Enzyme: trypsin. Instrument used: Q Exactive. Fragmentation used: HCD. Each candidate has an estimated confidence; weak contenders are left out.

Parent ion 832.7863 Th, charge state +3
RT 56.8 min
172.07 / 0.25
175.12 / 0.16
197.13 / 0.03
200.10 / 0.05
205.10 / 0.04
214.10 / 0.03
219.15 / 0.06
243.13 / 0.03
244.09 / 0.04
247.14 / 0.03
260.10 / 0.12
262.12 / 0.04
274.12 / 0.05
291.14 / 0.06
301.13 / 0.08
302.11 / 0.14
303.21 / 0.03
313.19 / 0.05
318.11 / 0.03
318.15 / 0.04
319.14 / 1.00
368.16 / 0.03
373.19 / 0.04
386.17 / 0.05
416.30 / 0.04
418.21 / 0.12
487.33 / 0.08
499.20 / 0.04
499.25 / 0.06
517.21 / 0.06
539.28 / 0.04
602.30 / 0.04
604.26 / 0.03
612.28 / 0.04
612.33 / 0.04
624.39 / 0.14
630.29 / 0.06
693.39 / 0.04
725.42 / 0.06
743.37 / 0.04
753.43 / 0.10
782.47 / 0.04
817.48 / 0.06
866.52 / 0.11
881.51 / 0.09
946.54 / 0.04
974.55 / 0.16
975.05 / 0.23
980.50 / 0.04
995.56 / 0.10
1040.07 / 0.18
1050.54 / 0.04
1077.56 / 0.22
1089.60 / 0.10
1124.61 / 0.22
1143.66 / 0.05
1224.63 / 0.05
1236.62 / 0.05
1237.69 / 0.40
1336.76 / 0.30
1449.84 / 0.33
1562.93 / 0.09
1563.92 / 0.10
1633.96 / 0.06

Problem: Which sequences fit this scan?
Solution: NGFVMGEGAAILVLEELEHALKR (prob. 90%)

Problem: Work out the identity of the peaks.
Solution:
m/z 175.12: y1 +R
m/z 303.21: y2 +K
m/z 416.30: y3 +L
m/z 487.33: y4 +A
m/z 624.39: y5 +H
m/z 753.43: y6 +E
m/z 866.52: y7 +L
m/z 995.56: y8 +E
m/z 1124.61: y9 +E
m/z 1237.69: y10 +L
m/z 1336.76: y11 +V
m/z 1449.84: y12 +L
m/z 725.42: y12++
m/z 1562.93: y13 +I
m/z 1633.96: y14 +A
m/z 817.48: y14++
m/z 881.51: y16++ +GA
m/z 974.55: y18++ +GE
m/z 1040.07: y19++ +M
m/z 1089.60: y20++ +V
m/z 172.07: b2 +NG
m/z 319.14: b3 +F
m/z 418.21: b4 +V
m/z 301.13: b3-H2O
m/z 302.11: b3-NH3
m/z 291.14: a3
m/z 200.10: internal-GAA
m/z 205.10: internal-GF
m/z 219.15: internal-FV-CO
m/z 243.13: internal-LE
m/z 244.09: internal-GEG
m/z 247.14: internal-FV
m/z 313.19: internal-GAAI
m/z 318.11: internal-MGE
m/z 975.05: y18++ M+1
m/z 1563.92: y13 M+1